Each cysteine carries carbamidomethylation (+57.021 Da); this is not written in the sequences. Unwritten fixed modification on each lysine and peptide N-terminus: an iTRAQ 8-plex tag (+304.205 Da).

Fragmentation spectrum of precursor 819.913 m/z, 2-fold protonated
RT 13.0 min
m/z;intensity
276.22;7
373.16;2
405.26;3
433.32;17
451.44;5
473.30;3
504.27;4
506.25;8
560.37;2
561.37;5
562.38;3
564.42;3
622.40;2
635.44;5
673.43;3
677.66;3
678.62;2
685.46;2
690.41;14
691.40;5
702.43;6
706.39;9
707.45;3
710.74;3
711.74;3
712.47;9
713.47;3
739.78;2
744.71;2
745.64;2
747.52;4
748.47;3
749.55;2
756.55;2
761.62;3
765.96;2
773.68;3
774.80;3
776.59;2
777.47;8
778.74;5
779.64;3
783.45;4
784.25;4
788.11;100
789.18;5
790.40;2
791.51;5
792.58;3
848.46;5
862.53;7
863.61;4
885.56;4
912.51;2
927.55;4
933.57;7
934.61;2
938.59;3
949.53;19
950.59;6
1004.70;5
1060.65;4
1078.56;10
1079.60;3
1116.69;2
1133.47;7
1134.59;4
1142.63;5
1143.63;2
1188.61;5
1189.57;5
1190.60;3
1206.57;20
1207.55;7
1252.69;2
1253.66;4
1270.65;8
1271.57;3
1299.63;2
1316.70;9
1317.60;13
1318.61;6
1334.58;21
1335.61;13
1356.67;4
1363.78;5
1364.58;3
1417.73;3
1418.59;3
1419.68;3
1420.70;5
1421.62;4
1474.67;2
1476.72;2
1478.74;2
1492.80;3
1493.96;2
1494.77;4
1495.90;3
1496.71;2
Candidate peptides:
* QQETAAAETETR (prob. 99%)
Molecular formula: C59[13C]7H111N20[15N]O27 | Theoretical neutral mass: 1637.8163 Da | Matched intensity: 35% | Bonds covered: 9 of 11 | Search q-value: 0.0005 | From protein: Neurosecretory protein VGF (Vgf, P20156) | Protein positions: 180-191
Fragment annotation:
y2 276.22
b1 433.32
y4 506.25
b2 561.37
y5 635.44
b3-NH3 673.43
b3 690.41
b3 M+1 691.40
y6 706.39
y6 M+1 707.45
y7 777.47
b4 791.51
y8 848.46
b5 862.53
b5 M+1 863.61
b6 933.57
b6 M+1 934.61
y9 949.53
y9 M+1 950.59
b7 1004.70
y10 1078.56
y10 M+1 1079.60
b8-NH3 1116.69
y11-H2O 1188.61
y11 1206.57
y11 M+1 1207.55
b10 1363.78
b10 M+1 1364.58

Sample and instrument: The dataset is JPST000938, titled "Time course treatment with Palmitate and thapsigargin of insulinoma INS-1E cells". organism=Rattus rattus. Sample conditions: material: INS-1E insulinoma cells; strain: INS-1E. The peptides result from digestion with trypsin. The instrument in this experiment was LTQ Orbitrap Velos; ions were fragmented by CID. Expect fragment mass errors of up to 0.5 m/z.